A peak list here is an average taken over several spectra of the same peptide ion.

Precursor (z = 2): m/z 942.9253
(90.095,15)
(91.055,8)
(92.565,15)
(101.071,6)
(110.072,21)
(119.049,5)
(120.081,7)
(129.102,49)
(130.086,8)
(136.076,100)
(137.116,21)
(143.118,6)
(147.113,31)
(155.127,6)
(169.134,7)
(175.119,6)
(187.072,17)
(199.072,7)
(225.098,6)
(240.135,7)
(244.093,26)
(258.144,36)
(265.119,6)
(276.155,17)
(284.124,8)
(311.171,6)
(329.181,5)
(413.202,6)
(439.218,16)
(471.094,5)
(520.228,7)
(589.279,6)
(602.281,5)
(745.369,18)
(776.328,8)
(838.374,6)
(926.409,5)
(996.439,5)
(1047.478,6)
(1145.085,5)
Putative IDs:
1. ADGLGTADHSALACYYEK	confident
Mods: none; Theoretical neutral mass: 1883.8360 Da; Share of listed intensity explained: 66%; Backbone bonds with an ion: 9 of 17; Protein: 2-hydroxy-3-oxopropionate reductase (garR, P0ABQ2); Position in protein: 269-286; Species: Escherichia coli
What each peak is:
(90.095,15) unassigned
(91.055,8) unassigned
(92.565,15) unassigned
(101.071,6) unassigned
(110.072,21) immonium H
(119.049,5) unassigned
(120.081,7) unassigned
(129.102,49) y1-H2O
(130.086,8) y1-NH3
(136.076,100) immonium Y
(137.116,21) unassigned
(143.118,6) unassigned
(147.113,31) y1
(155.127,6) unassigned
(169.134,7) unassigned
(175.119,6) unassigned
(187.072,17) b2
(199.072,7) unassigned
(225.098,6) internal HS
(240.135,7) unassigned
(244.093,26) b3
(258.144,36) y2-H2O
(265.119,6) unassigned
(276.155,17) y2
(284.124,8) unassigned
(311.171,6) unassigned
(329.181,5) internal GLGT
(413.202,6) unassigned
(439.218,16) y3
(471.094,5) unassigned
(520.228,7) unassigned
(589.279,6) unassigned
(602.281,5) y4
(745.369,18) unassigned
(776.328,8) y6
(838.374,6) b9
(926.409,5) unassigned
(996.439,5) b11
(1047.478,6) y9
(1145.085,5) unassigned

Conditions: The sample analysed here came from Escherichia coli. For these spectra the fragmentation method was HCD.